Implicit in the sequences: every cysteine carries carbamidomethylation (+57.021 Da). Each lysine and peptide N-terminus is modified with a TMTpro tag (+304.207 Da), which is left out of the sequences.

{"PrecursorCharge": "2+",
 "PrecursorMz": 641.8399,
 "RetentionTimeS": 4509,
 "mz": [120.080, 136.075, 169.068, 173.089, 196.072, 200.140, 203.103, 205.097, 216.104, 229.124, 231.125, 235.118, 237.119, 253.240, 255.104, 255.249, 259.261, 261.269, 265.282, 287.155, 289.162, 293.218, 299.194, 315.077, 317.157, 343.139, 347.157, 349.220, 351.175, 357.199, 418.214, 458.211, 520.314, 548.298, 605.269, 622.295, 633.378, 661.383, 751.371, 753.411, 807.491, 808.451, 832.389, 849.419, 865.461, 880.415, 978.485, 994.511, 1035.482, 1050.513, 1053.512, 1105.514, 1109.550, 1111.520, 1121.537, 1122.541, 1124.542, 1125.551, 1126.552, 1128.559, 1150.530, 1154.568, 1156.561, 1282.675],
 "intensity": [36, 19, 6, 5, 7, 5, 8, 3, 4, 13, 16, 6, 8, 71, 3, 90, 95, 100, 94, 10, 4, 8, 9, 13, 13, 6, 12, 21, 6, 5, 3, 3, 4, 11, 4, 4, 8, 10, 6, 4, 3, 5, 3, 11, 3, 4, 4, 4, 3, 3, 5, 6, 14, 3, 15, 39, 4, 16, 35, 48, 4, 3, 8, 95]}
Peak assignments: y2 289.162, y5 622.295, y7 849.419, b2 548.298, b3 661.383, b4 808.451, b5 865.461, b6 994.511, y5-NH3 605.269, y7-NH3 832.389, parent 1282.675, imm(F) 120.080
Best hit: ENIFGENR
How sure: 0.90
Molecular formula: C49[13C]7H88N14[15N]2O18; Monoisotopic mass: 1281.6638 Da; Share of listed intensity explained: 18%; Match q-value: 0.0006; Order taken from the database: N7-R8

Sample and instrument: The biological material was derived from Cricetulus griseus. The study examines how S-sulfocysteine, a cysteine derivative used in feeds, is taken up and metabolized by antibody-producing CHO-K1 GS cells during a fed-batch process. Cells fed cysteine or S-sulfocysteine were sampled over culture days for metabolomics and TMT-based proteomics. These runs are high-pH fractions of one TMT-multiplexed day-10 proteome sample. Recorded for this sample: run type: fraction series; strain: CHO-K1 GS; material: cells; extract: tryptic peptides, high pH reversed-phase fraction; fraction: fraction 2. For digestion, trypsin was used. Note that the instrument was timsTOF Pro.